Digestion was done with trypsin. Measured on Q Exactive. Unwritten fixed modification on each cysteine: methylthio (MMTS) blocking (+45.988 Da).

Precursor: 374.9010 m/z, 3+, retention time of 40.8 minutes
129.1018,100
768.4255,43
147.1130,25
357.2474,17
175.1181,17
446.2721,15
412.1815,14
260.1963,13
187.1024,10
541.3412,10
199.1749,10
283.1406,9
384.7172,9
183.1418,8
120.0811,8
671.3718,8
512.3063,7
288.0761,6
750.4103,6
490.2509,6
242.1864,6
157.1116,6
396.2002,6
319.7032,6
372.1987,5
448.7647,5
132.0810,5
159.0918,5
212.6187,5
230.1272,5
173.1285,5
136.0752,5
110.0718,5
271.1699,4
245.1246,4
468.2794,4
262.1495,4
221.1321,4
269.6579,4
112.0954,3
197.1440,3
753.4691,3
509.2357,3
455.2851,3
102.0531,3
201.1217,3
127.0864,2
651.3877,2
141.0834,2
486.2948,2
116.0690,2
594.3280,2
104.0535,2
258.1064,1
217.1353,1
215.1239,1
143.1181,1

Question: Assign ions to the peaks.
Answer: 147.1130: y1, 260.1963: y2, 357.2474: y3, 486.2948: y4, 671.3718: y6, 768.4255: y7, 384.7172: y7 2+, 448.7647: y8 2+, 129.1018: y1-H2O, 242.1864: y2-H2O, 468.2794: y4-H2O, 750.4103: y7-H2O, 283.1406: internal PGQ, 412.1815: internal PGQE, 509.2357: internal PGQEP

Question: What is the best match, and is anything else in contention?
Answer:
* LLKPGQEPLK (prob. 99%)

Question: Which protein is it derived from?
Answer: Thioredoxin domain-containing protein 5 (RCJMB04_24o2, Q5ZIM7), residues 123 to 132; number of other genes with the same peptide: 1.

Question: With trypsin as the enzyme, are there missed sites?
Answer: No, none.

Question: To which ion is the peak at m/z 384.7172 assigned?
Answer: The peak at m/z 384.7172 is y7 2+: the last 7 residues (PGQEPLK), charge 2+.